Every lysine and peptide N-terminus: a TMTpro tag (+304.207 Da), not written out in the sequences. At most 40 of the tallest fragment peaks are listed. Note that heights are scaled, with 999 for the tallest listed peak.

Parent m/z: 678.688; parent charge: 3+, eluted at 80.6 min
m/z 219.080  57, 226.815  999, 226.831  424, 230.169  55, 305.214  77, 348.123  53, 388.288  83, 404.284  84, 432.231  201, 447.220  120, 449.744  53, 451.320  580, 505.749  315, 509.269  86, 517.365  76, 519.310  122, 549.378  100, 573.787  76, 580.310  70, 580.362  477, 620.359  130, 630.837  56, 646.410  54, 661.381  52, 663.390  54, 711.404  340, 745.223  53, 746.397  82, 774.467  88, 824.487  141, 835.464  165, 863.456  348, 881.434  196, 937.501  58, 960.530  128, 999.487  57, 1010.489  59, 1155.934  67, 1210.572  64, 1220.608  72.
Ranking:
#1 DVTGWM[+15.9949]AELMEK (secure)
Elemental formula: C77[13C]14H146N16[15N]4O27S2; Matched intensity: 40%; Cleavages seen: 8 of 11; Source protein: ADP-L-glycero-D-manno-heptose-6-epimerase (rfaD, Q6MHK5); Neutral mass: 2033.042 Da
Peak annotations: 451.320 (y1), 580.362 (y2), 863.456 (b5), 711.404 (y3), 835.464 (a5), 824.487 (y4), 620.359 (b3), 519.310 (b2), 305.214 (tag ion), 1210.572 (b8), 1010.489 (b6), 348.123 (internal M[+15.9949]AE)

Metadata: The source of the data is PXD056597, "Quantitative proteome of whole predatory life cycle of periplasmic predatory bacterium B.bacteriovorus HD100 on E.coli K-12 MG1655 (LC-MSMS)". Source species: Bdellovibrio bacteriovorus HD100. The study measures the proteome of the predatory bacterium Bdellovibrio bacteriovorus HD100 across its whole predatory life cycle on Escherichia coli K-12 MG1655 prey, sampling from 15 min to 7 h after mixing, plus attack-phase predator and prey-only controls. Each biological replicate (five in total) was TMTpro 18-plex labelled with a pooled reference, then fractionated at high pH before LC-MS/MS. Recorded for this sample: strain: HD100 and K-12 MG1655; material: cell pellet; genotype: wild type; medium: Ca/HEPES buffer. Digestion of the proteins employed trypsin. Measurements were performed with Orbitrap Fusion Lumos as the instrument.